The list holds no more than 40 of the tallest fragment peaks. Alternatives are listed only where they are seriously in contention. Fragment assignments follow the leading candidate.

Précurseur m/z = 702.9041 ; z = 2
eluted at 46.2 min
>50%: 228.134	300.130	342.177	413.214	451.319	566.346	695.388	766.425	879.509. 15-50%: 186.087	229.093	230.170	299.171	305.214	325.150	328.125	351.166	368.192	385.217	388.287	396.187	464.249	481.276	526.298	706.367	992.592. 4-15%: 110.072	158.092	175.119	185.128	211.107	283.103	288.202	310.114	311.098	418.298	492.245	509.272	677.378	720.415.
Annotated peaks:
* 158.092 = internal-NA-CO
* 185.128 = internal-AI
* 186.087 = internal-NA
* 211.107 = b2-NH3
* 228.134 = b2
* 229.093 = internal-NN
* 299.171 = internal-NAI
* 300.130 = internal-NNA
* 305.214 = tag ion
* 325.150 = b3-NH3
* 342.177 = b3
* 385.217 = a4
* 396.187 = b4-NH3
* 413.214 = b4
* 451.319 = y1
* 509.272 = b5-NH3
* 526.298 = b5
* 566.346 = y2
* 677.378 = y3-H2O
* 695.388 = y3
* 766.425 = y4
* 879.509 = y5
* 992.592 = y6
ID: LNNAILAEDK[+304.2071] [0.99]
PTMs: a TMTpro tag on K10; Calculated mass: 1403.7945 Da; Mass error: -0.6 ppm; Matched intensity: 76%; Cleavages seen: 8 of 9; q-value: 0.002; Precursor neutral mass: 1403.794 Da; Order taken from the database: L1-N2

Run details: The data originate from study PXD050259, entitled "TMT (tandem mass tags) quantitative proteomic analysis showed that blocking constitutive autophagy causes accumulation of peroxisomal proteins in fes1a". The specimen is from Arabidopsis thaliana. Experimental condition: material: seedlings; medium: MS solid medium. The digestion used trypsin. Fragmentation by HCD; spectra measured on Q Exactive HF.